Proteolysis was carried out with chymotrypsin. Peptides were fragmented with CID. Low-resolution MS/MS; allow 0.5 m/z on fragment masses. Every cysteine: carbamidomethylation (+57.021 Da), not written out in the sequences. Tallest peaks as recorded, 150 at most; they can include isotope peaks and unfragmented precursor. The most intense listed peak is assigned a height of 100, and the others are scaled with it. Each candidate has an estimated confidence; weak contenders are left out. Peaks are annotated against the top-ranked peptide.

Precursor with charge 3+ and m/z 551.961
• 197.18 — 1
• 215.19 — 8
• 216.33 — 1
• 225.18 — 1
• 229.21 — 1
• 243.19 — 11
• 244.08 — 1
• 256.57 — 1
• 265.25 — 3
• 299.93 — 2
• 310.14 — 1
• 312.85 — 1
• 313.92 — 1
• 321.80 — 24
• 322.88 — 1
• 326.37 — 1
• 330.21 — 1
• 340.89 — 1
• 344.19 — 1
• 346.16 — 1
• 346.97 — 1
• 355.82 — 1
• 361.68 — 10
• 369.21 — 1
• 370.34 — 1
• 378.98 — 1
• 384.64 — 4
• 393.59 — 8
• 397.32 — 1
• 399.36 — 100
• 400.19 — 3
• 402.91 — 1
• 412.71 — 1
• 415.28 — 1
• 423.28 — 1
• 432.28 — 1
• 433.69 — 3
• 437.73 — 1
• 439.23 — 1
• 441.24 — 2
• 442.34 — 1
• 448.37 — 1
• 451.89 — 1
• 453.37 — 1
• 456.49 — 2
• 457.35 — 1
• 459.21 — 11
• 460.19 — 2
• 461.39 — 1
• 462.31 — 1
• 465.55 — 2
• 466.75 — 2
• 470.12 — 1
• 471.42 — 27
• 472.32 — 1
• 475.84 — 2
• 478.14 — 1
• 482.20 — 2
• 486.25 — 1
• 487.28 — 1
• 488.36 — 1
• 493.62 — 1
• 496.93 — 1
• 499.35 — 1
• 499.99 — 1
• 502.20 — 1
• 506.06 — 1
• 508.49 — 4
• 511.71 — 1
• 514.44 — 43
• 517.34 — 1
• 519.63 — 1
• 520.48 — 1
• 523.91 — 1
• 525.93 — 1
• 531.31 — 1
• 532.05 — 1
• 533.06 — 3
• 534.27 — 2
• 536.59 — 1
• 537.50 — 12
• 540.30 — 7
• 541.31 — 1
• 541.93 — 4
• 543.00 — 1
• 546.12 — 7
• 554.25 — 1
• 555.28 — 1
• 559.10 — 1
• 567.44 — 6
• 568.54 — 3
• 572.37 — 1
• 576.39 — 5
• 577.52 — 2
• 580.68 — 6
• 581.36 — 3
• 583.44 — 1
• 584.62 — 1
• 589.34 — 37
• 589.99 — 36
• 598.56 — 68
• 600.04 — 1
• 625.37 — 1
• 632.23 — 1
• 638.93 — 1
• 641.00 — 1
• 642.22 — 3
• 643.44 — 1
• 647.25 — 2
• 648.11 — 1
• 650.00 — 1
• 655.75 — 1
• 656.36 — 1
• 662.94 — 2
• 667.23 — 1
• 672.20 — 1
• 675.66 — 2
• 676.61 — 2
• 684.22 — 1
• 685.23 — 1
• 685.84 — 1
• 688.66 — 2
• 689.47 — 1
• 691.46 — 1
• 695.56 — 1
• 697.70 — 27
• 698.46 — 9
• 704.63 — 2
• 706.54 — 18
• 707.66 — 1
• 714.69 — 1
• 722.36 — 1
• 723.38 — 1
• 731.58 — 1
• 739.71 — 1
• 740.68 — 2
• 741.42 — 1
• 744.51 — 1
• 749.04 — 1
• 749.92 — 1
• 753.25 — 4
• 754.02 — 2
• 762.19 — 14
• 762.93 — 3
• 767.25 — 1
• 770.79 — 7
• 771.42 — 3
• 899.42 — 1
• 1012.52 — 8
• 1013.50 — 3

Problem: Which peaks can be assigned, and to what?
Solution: 321.80 = y5++, 514.44 = y8++, 598.56 = y10++, 399.36 = y10+++, 706.54 = y12++, 471.42 = y12+++, 243.19 = b2, 459.21 = b4, 1012.52 = b9, 589.34 = y10-H2O++, 697.70 = y12-H2O++, 441.24 = b4-H2O, 215.19 = a2, 762.19 = b13++ or y13-H2O++, 546.12 = parent-H2O+++, 460.19 = b4 13C, 1013.50 = b9 13C

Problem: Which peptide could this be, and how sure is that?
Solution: IETDPANRDRRTPI - 99%

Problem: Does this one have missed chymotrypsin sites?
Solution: Missed cleavages: none.

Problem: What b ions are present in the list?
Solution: b2, b4 and b9.